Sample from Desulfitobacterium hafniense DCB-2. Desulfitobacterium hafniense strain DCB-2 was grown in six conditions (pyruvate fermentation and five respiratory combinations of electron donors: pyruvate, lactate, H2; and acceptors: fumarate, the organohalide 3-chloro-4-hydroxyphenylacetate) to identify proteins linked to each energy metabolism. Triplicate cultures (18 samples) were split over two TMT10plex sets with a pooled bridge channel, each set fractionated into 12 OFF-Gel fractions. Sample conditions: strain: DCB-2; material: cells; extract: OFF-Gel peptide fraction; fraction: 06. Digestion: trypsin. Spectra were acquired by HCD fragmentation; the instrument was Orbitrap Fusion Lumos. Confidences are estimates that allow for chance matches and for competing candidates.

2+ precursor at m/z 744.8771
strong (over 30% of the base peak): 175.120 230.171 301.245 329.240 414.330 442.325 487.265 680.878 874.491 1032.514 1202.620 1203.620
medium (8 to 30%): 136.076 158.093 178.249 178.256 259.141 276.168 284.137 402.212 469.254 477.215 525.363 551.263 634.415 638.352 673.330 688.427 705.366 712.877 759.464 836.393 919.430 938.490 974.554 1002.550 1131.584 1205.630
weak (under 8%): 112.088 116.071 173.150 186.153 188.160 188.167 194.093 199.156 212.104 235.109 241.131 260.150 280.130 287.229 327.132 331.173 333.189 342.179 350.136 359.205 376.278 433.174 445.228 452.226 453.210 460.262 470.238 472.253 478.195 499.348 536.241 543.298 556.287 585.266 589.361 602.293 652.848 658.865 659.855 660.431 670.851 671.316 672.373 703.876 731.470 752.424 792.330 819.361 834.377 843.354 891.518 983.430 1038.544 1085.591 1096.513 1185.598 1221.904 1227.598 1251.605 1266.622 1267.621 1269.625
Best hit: [TMT6plex]-VIM[Oxidation]YADQM[Oxidation]TR (confidence 0.99)
Mods: a TMT 6/10/11-plex tag on the N-terminus, oxidation on M3 and oxidation on M8
Molecular formula: C60[13C]4H106N15[15N]O20S2
Monoisotopic mass: 1487.7315 Da
Intensity explained: 51%
Backbone bonds with an ion: 7 of 9
Order not shown by the fragments: A5-D6, Q7-M8
Interpreted peaks: {"230.171": "cleaved tag", "329.240": "b1", "487.265": "y4-CH4SO", "301.245": "a1", "874.491": "b6-CH4SO", "414.330": "a2", "175.120": "y1", "442.325": "b2", "259.141": "y2-NH3", "525.363": "b3-CH4SO", "688.427": "b4-CH4SO", "276.168": "y2", "759.464": "b5-CH4SO", "158.093": "y1-NH3", "836.393": "y7-CH4SO", "136.076": "Imm-Y", "1002.550": "b7-CH4SO", "673.330": "y6-CH4SO", "938.490": "b6", "551.263": "y4", "712.877": "precursor-CH4SO²⁺", "983.430": "y8-CH4SO", "589.361": "b3", "752.424": "b4", "359.205": "y3-CH4SO", "1096.513": "y9-CH4SO", "602.293": "y5-CH4SO", "350.136": "internal YAD", "112.088": "Imm-R-NH3", "478.195": "internal YADQ"}